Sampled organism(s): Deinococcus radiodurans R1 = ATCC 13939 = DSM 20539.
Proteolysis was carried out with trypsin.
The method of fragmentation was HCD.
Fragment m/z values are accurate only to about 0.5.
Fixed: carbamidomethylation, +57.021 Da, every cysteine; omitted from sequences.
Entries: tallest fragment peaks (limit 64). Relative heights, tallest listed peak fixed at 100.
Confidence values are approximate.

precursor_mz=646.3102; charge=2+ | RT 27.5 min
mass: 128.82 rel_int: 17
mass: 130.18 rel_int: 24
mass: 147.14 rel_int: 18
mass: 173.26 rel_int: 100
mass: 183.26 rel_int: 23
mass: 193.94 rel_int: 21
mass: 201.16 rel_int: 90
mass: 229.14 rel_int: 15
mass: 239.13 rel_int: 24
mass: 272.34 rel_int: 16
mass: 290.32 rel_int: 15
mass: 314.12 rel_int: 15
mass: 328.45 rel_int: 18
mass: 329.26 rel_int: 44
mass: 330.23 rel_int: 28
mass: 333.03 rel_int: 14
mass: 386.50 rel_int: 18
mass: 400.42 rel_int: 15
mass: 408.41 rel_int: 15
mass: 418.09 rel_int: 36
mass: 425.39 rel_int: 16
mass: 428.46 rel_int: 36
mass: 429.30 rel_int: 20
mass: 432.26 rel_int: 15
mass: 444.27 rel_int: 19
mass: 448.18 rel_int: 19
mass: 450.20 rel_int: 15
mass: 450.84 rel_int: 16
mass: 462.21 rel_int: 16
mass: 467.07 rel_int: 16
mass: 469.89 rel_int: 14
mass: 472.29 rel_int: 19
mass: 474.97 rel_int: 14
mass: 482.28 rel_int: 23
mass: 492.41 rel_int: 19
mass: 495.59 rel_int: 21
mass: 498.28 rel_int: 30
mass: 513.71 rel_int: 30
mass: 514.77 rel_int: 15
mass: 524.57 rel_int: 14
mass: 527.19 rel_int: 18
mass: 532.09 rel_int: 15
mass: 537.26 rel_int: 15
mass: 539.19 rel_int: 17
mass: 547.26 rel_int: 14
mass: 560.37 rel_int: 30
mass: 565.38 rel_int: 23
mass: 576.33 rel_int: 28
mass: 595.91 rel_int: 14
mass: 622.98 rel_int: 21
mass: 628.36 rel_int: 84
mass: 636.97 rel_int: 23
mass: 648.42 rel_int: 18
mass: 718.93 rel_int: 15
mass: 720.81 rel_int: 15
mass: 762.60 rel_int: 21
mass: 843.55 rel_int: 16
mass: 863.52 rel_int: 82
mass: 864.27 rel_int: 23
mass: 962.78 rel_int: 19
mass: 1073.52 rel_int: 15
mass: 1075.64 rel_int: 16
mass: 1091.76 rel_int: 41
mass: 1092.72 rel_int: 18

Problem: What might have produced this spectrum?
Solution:
- TVEVTNTDAEGR (0.99)

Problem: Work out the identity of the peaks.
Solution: a2 = 173.26, b2-H2O = 183.26, b2 = 201.16, b3 = 330.23, b4 = 429.30, y4 = 432.26, y5 = 547.26, y11++ = 595.91, y6 = 648.42, b8-NH3 = 843.55, y8 = 863.52, y10 = 1091.76, y10 13C = 1092.72

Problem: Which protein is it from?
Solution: Leucyl aminopeptidase, putative (DR_0717, Q9RWF2), residues 332 to 343.

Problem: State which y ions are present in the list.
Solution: y4, y5, y6, y8, y10 and y11.

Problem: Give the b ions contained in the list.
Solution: b2, b3 and b4.